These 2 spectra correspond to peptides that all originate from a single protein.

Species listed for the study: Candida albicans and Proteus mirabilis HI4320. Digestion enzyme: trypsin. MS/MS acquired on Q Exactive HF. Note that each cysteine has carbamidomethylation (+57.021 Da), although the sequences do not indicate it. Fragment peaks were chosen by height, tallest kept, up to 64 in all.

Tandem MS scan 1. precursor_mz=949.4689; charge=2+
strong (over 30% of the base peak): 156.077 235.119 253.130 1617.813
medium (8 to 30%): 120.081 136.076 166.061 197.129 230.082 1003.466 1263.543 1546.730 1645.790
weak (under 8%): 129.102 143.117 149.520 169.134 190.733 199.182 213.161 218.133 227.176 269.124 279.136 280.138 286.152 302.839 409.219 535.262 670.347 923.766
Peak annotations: 156.077 -> y1 +H, 253.130 -> y2 +P, 409.219 -> y4 +GV, 286.152 -> b2 +ER, 1003.466 -> b9, 1263.543 -> b11 +ME, 1546.730 -> b14 +LIG, 1645.790 -> b15 +V, 235.119 -> y2-H2O, 269.124 -> b2-NH3, 1617.813 -> a15, 169.134 -> internal VP-CO, 197.129 -> internal VP, 199.182 -> internal LI-CO, 227.176 -> internal LI, 120.081 -> Imm-F
Proposed sequence: ERPGVMFADMELIGVPH, confident

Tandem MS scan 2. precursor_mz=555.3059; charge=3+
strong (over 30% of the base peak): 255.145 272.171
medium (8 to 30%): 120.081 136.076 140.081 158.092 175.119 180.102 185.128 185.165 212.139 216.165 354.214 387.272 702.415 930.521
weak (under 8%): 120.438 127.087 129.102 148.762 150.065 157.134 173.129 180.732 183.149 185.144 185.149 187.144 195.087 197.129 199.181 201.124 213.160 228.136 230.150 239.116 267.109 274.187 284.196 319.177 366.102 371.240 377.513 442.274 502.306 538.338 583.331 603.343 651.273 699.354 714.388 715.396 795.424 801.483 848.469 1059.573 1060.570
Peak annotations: 175.119 -> y1 +R, 274.187 -> y2 +V, 387.272 -> y3 +I, 603.343 -> y5 +TD, 702.415 -> y6 +V, 801.483 -> y7 +V, 930.521 -> y8 +E, 1059.573 -> y9 +E, 213.160 -> b2 +VL, 158.092 -> y1-NH3, 185.165 -> a2, 1060.570 -> y9 13C
Proposed sequence: VLGPTHEEVVTDIVR, confident

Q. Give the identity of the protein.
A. Proline--tRNA ligase (proS, B4F249, Proteus mirabilis).

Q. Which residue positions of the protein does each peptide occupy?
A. VLGPTHEEVVTDIVR (105-119), ERPGVMFADMELIGVPH (514-530).

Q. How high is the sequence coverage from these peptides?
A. 32 of the 571 residues, or 6%.